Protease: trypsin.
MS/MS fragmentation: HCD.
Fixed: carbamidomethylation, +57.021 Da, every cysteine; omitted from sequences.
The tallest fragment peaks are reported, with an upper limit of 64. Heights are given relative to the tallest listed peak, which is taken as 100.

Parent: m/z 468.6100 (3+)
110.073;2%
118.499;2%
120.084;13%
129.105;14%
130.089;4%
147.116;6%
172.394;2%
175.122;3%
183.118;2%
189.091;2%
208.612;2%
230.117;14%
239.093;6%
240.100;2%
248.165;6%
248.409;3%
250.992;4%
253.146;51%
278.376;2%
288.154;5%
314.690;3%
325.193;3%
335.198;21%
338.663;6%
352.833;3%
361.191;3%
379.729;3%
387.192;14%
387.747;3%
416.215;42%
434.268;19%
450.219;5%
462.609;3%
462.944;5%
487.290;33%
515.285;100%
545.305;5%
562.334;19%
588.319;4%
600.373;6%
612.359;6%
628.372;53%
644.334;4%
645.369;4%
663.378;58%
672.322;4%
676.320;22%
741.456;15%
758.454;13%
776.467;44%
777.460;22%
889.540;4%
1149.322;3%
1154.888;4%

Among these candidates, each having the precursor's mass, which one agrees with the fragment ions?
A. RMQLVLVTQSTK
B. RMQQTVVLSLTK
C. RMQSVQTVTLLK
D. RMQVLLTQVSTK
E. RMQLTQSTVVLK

Result: D, RMQVLLTQVSTK. How many b and y ions match? 9 for A, 4 for B, 3 for C, 11 for D and 4 for E.

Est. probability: 99%
Marked peaks: b4 515.285, y6 663.378, b5 628.372, y7 776.467, b3 416.215, a4 487.290, y3 335.198, y5 562.334, y4 434.268, b6 741.456, y1-H2O 129.105, TQ internal 230.117, y7-H2O 758.454, y1 147.116, a5 600.373, y2 248.165, y5-NH3 545.305, b2 288.154, precursor-H2O^3 M+1 462.944, y6-H2O 645.369, y1-NH3 130.089, b5^2 314.690, precursor-H2O^3 462.609, y7-H2O^2 379.729, b3^2 208.612, ST internal 189.091